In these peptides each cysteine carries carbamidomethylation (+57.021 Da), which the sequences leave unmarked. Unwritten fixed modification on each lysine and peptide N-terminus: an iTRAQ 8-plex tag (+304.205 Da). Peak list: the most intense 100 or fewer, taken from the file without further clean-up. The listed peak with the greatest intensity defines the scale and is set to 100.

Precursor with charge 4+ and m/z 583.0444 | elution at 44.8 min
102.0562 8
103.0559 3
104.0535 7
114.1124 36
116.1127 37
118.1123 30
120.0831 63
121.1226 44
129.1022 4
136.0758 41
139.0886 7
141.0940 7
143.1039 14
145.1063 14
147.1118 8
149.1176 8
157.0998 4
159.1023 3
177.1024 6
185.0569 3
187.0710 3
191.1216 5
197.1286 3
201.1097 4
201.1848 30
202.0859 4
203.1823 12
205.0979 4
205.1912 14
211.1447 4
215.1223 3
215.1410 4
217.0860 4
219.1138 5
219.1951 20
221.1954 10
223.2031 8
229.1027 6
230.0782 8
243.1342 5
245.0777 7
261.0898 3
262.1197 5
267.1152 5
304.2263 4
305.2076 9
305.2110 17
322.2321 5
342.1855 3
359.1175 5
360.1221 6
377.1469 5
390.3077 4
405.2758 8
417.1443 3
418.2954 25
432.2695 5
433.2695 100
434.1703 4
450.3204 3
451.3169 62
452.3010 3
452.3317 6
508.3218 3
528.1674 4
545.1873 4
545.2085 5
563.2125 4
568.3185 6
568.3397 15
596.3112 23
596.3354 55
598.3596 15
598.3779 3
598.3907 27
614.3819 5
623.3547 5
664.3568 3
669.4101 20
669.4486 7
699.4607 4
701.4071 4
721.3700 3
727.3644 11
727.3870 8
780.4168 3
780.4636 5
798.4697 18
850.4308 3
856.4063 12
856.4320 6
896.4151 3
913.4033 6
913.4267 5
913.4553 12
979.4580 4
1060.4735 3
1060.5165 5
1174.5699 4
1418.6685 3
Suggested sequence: QYMEGFNDELEAFK
Estimated confidence: confident
Modified residues: only the fixed ones | Chemical formula: C91[13C]14H157N23[15N]2O32S | Calculated monoisotopic mass: 2328.1558 Da | Precursor mass error: -3.1 ppm | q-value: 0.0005 | Observed mass: 2328.148 Da | Order taken from the database: D8-L10
Explained peaks: 102.0562 Imm-E; 104.0535 Imm-M; 114.1124 reporter ion; 116.1127 reporter ion; 118.1123 reporter ion; 121.1226 reporter ion; 136.0758 Imm-Y; 177.1024 internal GF-28; 187.0710 internal EG; 205.0979 internal GF; 215.1410 internal EL-28; 219.1138 internal AF; 230.0782 internal ND; 243.1342 internal EL; 245.0777 internal DE; 261.0898 internal ME; 262.1197 internal FN; 305.2110 cleaved tag; 359.1175 internal NDE; 377.1469 internal FND; 405.2758 a1; 433.2695 b1; 434.1703 internal GFND; 451.3169 y1; 568.3397 a2; 596.3354 b2; 598.3907 y2; 669.4101 y3; 727.3644 b3; 780.4636 y4-18; 798.4697 y4; 856.4063 b4; 896.4151 b5-17; 913.4267 b5; 1060.5165 b6; 1174.5699 b7

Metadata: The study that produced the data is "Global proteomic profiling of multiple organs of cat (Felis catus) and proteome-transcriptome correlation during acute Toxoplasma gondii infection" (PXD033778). The origin of the sample is Felis catus. The sample: time: 7 days post-infection. For digestion, trypsin was used. Mass spectrometer: TripleTOF 5600.